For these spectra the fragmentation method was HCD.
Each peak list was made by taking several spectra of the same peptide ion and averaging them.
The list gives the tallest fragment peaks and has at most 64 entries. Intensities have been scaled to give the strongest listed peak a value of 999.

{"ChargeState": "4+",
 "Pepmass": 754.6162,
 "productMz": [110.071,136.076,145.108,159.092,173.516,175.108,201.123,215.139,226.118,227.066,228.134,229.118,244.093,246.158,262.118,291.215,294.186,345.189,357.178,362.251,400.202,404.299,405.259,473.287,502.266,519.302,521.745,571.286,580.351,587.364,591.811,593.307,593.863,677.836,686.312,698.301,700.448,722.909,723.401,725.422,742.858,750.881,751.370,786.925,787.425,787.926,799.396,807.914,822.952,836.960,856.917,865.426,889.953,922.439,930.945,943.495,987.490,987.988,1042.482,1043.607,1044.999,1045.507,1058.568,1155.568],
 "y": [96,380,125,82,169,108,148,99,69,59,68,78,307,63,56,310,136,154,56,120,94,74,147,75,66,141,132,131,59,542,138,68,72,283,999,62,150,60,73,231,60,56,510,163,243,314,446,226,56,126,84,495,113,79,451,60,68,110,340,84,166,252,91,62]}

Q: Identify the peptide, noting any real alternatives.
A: (+144.10)-EAPEDIQDLMDIFGDRYC(+57.02)ALNNK(+144.10)
P(correct): 99%
Alternatives: nothing close

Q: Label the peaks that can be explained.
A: imm(Y) = 136.076 | intact tag = 145.108 | internal DI-CO = 201.123 | internal LN = 228.134 | internal DI = 229.118 | internal QD = 244.093 | a1 = 246.158 | y1 = 291.215 | b2 = 345.189 | internal DIQ = 357.178 | y2 = 405.259 | y3 = 519.302 | b4 = 571.286 | y8^2 = 591.811 | y10^2 = 677.836 | b5 = 686.312 | internal PEDIQD = 698.301 | y11-NH3^2 = 742.858 | y11^2 = 751.370 | b6 = 799.396 | y12^2 = 807.914 | y13-NH3^2 = 856.917 | y13^2 = 865.426 | y14-NH3^2 = 922.439 | y14^2 = 930.945 | y15^2 = 987.490 | y15^2 13C = 987.988 | b8 = 1042.482 | y16^2 = 1044.999 | y16^2 13C = 1045.507 | b9 = 1155.568

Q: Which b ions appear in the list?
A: b2, b4, b5, b6, b8 and b9.

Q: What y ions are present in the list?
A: y1, y2, y3, y8, y10, y11, y12, y13, y14, y15 and y16.

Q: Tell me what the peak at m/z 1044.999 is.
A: At m/z 1044.999 the ion is y16^2, which denotes the last 16 residues (DLMDIFGDRYCALNNK), charge 2+.